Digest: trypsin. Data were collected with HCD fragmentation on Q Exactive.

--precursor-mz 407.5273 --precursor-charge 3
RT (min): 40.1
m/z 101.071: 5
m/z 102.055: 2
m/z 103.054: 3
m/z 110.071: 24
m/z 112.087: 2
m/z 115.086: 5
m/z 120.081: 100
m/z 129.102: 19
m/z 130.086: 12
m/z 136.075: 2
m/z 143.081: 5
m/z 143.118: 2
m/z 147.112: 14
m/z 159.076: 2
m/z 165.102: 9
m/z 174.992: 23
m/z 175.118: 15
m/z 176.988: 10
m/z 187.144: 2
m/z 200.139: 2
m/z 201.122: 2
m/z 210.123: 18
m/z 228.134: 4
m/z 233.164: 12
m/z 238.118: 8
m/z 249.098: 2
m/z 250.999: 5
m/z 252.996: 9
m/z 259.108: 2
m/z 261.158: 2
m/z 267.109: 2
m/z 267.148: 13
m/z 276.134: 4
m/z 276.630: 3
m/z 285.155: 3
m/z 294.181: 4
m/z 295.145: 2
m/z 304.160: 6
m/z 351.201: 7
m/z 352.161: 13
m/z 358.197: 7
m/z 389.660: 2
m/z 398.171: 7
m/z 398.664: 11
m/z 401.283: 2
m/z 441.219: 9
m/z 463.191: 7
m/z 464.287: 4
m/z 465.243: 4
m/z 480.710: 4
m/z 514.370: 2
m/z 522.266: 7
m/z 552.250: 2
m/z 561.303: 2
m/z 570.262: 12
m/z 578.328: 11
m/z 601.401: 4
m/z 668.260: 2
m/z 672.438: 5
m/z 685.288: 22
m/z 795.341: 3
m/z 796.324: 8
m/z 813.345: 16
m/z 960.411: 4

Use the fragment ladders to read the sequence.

From precursor m/z 407.5273 and charge 3+, the neutral mass comes to 1219.560 Da.

For the y series, read from the C-terminus and start from water plus a proton (19.018):
y1 175.118: +156.100 = R
y2 304.160: +129.042 = E
y3 441.219: +137.059 = H
y4 570.262: +129.043 = E
y5 685.288: +115.026 = D
y6 813.345: +128.057 = Q
y7 960.411: +147.066 = F
Interval from the last y ion to the full peptide (MH+): 260.16 = a gap (could be F + L/I, in either order)

Combined: (260.16 Da)FQDEHER. These steps give only the mass of each gap.

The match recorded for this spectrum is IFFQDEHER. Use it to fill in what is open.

260.16: IF, 260.152 by calculation
The whole peptide comes to 1219.562 Da, against 1219.560 measured.

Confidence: high, 99%
Peaks accounted for: 101.071 imm. Q, 102.055 imm. E, 110.071 imm. H, 112.087 imm. R-NH3, 120.081 imm. F, 175.118 y1+, 233.164 a2+, 249.098 internal EH-H2O, 261.158 b2+, 267.109 internal EH, 267.148 internal FF-CO, 276.134 internal FQ, 276.630 y4-H2O++, 295.145 internal FF, 304.160 y2+, 398.171 y6-H2O++, 398.664 y6-NH3++, 441.219 y3+, 480.710 y7++, 552.250 y4-H2O+, 570.262 y4+, 668.260 y5-NH3+, 685.288 y5+, 795.341 y6-H2O+, 796.324 y6-NH3+, 813.345 y6+, 960.411 y7+